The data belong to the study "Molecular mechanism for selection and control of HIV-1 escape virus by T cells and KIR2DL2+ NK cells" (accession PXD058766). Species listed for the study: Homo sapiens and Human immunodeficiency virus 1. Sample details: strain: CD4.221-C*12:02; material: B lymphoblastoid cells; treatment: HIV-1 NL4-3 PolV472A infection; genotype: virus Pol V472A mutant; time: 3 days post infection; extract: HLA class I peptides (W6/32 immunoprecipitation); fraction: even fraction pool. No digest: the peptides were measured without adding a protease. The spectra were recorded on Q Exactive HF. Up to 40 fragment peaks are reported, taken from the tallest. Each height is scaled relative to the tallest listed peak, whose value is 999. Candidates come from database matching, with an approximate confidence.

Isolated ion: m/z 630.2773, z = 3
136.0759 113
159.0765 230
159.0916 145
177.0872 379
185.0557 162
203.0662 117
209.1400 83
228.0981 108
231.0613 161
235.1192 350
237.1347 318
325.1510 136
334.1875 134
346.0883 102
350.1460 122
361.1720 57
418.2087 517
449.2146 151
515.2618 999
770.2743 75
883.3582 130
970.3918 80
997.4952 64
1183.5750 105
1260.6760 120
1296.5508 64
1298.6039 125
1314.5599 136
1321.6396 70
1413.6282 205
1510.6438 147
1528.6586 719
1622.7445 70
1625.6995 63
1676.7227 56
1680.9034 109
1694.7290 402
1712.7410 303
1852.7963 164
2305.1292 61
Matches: {"DDDWTHLSSKEVDPSTG": "99%"}
Mods: none
Molecular formula: C79H117N21O33
Mass error: -1.2 ppm
Share of listed intensity explained: 46%
Cleavages seen: 10 of 16
Residues the ladder does not order: W4-H6, S9-E11, T16-G17
Peak identities: y2-H2O = 159.08 | immonium W = 159.09 | y2 = 177.09 | a2 = 203.07 | b2 = 231.06 | b3 = 346.09 | y4 = 361.17 | b6 = 770.27 | b7 = 883.36 | b8 = 970.39 | b11-H2O = 1296.55 | b11 = 1314.56 | b12 = 1413.63 | b13-H2O = 1510.64 | b13 = 1528.66 | b14 = 1625.70 | b15-H2O = 1694.73 | b15 = 1712.74